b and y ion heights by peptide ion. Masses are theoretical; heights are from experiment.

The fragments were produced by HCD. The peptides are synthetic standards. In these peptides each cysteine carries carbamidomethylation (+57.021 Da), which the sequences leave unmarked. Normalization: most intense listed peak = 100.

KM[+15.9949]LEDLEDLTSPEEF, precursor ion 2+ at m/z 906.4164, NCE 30
166.086 12 y1
276.138 3 b2
295.129 10 y2
389.222 4 b3
424.171 4 y3
495.726 4 b8²⁺
518.264 3 b4
521.224 100 y4
602.792 2 b10²⁺
608.256 24 y5
633.291 7 b5
746.375 6 b6
875.418 8 b7
990.445 18 b8
1103.529 15 b9
1204.577 16 b10
1291.609 23 b11
1517.704 3 b13

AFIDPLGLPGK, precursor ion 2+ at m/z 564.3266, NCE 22
204.134 3 y2
219.113 100 b2
301.187 57 y3
332.197 27 b3
341.218 23 y7²⁺
398.732 3 y8²⁺
414.271 3 y4
447.224 34 b4
455.274 28 y9²⁺
471.293 8 y5
528.808 11 y10²⁺
544.277 2 b5
584.377 2 y6
657.361 3 b6
681.429 67 y7
714.382 4 b7
796.456 61 y8
827.466 23 b8
909.540 56 y9

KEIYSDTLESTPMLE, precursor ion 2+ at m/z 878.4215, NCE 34
148.060 26 y1
258.145 8 b2
261.145 81 y2
371.229 17 b3
392.185 10 y3
419.203 3 b7²⁺
475.745 2 b8²⁺
489.238 100 y4
534.292 14 b4
540.266 12 b9²⁺
590.285 8 y5
621.324 6 b5
634.306 2 b11²⁺
736.351 14 b6
837.399 22 b7
950.483 29 b8
1079.526 23 b9
1166.558 8 b10
1267.605 17 b11
1495.698 4 b13

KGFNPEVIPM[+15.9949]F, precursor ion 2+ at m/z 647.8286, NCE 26
166.086 2 y1
313.122 4 y2
410.174 85 y3
443.245 1 b8²⁺
447.235 1 b4
491.771 2 b9²⁺
523.258 4 y4
673.330 1 b6
772.399 9 b7
885.483 100 b8
982.536 1 b9
1129.571 2 b10

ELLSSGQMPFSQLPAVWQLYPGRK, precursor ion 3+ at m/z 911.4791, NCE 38
147.113 2 y1
152.111 1 y2²⁺
229.148 2 y4²⁺
243.134 60 b2
303.214 2 y2
356.218 7 b3
360.235 4 y3
457.288 63 y4
524.290 1 y8²⁺
620.352 34 y5
657.870 6 y11²⁺
715.362 5 b7
733.436 26 y6
846.403 4 b8
861.494 22 y7
944.017 2 y16²⁺
1047.573 33 y8
1146.642 9 y9
1217.679 9 y10
1305.614 1 b12
1314.732 100 y11
1427.816 15 y12
1555.874 5 y13
1642.906 7 y14
1789.975 2 y15
1887.028 6 y16

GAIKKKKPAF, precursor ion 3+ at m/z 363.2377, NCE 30
129.066 27 b2
166.086 74 y1
237.123 6 y2
295.687 4 y5²⁺
334.176 28 y3
359.734 9 y6²⁺
377.769 7 b7²⁺
423.782 77 y7²⁺
461.813 28 b9²⁺
462.271 12 y4
480.324 100 y8²⁺
515.842 22 y9²⁺
590.366 20 y5
718.461 51 y6
846.556 7 y7

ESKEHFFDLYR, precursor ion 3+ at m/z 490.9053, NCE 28
175.119 9 y1
306.143 3 b5²⁺
338.182 15 y2
345.177 3 b3
357.184 10 y5²⁺
379.677 3 b6²⁺
430.719 19 y6²⁺
451.266 41 y3
453.211 1 b7²⁺
474.219 2 b4
499.248 12 y7²⁺
510.725 2 b8²⁺
563.769 8 y8²⁺
566.293 100 y4
611.278 14 b5
627.817 16 y9²⁺
671.333 18 y10²⁺
713.362 96 y5
758.347 2 b6
860.430 27 y6
997.489 2 y7